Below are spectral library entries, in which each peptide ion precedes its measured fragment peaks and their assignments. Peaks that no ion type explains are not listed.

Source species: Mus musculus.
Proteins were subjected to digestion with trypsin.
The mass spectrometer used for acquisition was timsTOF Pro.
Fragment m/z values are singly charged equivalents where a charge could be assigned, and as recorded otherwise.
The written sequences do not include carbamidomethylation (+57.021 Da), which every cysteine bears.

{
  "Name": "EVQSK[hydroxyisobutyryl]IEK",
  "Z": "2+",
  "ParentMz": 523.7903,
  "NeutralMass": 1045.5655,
  "msms": [[201.123, 19, "a2"], [258.150, 13, "y2-18"], [276.153, 37, "y2"], [329.179, 13, "a3"], [339.166, 112, "b3-18"], [357.181, 36, "b3"], [389.241, 119, "y3"], [415.254, 24, "internal SK[hydroxyisobutyryl]I"], [444.205, 25, "b4"], [603.371, 194, "y4"], [640.327, 35, "b5-18"], [658.336, 34, "b5"], [672.397, 62, "y5-18"], [690.404, 796, "y5"], [753.411, 26, "b6-18"], [800.452, 58, "y6-18"], [801.437, 152, "y6-17"], [818.462, 999, "y6"], [882.455, 30, "b7-18"], [900.469, 20, "b7"], [917.528, 59, "y7"], [1046.568, 152, "precursor"]]
}
Confidence: strong, 90%

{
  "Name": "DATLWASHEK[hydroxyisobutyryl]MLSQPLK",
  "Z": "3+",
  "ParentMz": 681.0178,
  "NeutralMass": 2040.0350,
  "msms": [[288.119, 46, "b3"], [383.194, 50, "b4-18"], [401.201, 33, "b4"], [569.263, 12, "b5-18"], [572.338, 62, "y5"], [585.312, 11, "y14(3+)"], [587.284, 50, "b5"], [685.421, 67, "y6"], [726.346, 15, "b12-18(2+)"], [816.459, 26, "y7"], [877.467, 237, "y14(2+)"], [919.488, 13, "y15-17(2+)"], [1030.601, 12, "y8"], [1225.574, 36, "b10"], [1383.729, 123, "y11"], [1454.767, 324, "y12"], [1640.843, 999, "y13"], [1854.971, 471, "y15"], [1894.947, 15, "b16"], [2041.038, 75, "precursor"]]
}
Confidence: strong, 85%